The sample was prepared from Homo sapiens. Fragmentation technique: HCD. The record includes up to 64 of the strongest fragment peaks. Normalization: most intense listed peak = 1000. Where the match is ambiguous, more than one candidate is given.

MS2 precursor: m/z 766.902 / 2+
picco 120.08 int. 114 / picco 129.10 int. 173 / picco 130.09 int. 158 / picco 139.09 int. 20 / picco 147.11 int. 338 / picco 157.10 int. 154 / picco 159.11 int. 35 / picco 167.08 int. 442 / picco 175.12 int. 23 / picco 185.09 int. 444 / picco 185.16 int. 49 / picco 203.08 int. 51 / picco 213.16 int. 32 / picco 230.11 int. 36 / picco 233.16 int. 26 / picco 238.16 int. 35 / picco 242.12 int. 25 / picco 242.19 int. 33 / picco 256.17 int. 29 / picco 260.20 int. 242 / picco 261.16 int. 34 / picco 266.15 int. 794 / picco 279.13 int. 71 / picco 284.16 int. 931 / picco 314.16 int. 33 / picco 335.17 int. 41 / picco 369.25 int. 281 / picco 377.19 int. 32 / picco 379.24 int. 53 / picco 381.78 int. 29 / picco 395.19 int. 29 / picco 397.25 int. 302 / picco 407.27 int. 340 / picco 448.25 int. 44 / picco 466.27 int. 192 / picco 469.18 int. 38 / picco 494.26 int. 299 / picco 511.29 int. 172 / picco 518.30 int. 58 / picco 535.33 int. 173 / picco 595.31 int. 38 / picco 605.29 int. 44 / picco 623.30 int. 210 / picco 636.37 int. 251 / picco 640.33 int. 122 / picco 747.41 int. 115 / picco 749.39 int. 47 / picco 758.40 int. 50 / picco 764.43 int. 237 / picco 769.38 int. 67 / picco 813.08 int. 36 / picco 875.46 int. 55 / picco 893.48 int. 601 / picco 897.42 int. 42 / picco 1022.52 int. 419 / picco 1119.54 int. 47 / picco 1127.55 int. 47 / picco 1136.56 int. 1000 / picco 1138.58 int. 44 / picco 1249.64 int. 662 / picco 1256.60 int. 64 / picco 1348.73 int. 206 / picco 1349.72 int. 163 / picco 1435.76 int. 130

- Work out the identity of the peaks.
  147.11	y1
260.20	y2
407.27	y3
535.33	y4
636.37	y5
764.43	y6
893.48	y7
1022.52	y8
1136.56	y9
1249.64	y10
1435.76	y12
185.09	b2
284.16	b3
397.25	b4
511.29	b5
640.33	b6
769.38	b7
129.10	y1-H2O
130.09	y1-NH3
242.19	y2-H2O
518.30	y4-NH3
747.41	y6-NH3
875.46	y7-H2O
1119.54	y9-NH3
167.08	b2-H2O
266.15	b3-H2O
379.24	b4-H2O
494.26	b5-NH3
623.30	b6-NH3
157.10	a2
256.17	a3
369.25	a4
185.16	internal VL-CO
213.16	internal VL
230.11	internal QT
233.16	internal FL-CO
261.16	internal FL
120.08	immonium F

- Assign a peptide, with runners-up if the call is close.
  PSVLNEEQTQFLK (prob. 0.99)

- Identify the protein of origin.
  Very long-chain specific acyl-CoA dehydrogenase, mitochondrial (ACADVL, P49748), residues 91 to 103.

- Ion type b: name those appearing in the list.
  b2, b3, b4, b5, b6 and b7.

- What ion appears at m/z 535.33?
  m/z 535.33 = y4; the last 4 residues (QFLK), charge 1+.